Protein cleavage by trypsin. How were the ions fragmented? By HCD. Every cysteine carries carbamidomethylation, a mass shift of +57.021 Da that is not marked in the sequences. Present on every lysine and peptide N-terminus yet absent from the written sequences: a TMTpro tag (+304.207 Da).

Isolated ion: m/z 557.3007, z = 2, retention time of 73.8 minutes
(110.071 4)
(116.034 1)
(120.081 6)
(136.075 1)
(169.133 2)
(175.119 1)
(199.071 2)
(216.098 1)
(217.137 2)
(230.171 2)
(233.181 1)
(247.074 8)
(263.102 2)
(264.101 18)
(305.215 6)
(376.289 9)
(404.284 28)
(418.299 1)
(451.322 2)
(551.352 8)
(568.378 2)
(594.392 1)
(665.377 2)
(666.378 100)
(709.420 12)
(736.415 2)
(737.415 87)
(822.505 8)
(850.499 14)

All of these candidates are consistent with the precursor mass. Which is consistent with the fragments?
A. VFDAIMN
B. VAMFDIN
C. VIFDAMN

A, which is VFDAIMN.

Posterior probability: 95%
Explained peaks:
mz,ion
116.03,y1-NH3
120.08,imm F
247.07,y2-NH3
263.10,internal FD
264.10,y2
305.22,cleaved tag
376.29,a1
404.28,b1
551.35,b2
666.38,b3
709.42,a4
737.42,b4
822.51,a5
850.50,b5